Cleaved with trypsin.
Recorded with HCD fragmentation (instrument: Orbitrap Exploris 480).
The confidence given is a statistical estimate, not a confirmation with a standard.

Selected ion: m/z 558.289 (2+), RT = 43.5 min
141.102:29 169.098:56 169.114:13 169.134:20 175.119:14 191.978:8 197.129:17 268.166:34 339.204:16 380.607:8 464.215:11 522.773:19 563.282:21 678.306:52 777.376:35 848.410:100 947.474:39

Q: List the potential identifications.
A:
* APVAVDVSSDR, probability 99%

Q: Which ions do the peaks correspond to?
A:
y1 +R: 175.119
y4 +SSD: 464.215
y5 +V: 563.282
y6 +D: 678.306
y7 +V: 777.376
y8 +A: 848.410
y9 +V: 947.474
y10++ +P: 522.773
b2 +AP: 169.098
b3 +V: 268.166
b4 +A: 339.204
a2: 141.102
int PV-CO: 169.134
int PV: 197.129

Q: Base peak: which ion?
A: m/z 848.410 is y8: the last 8 residues (AVDVSSDR), charge 1+.

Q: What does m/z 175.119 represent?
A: Identity of m/z 175.119: y1 - the last residue (R), charge 1+.

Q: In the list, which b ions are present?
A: b2, b3 and b4.

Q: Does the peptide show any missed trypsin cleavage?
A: No missed cleavages.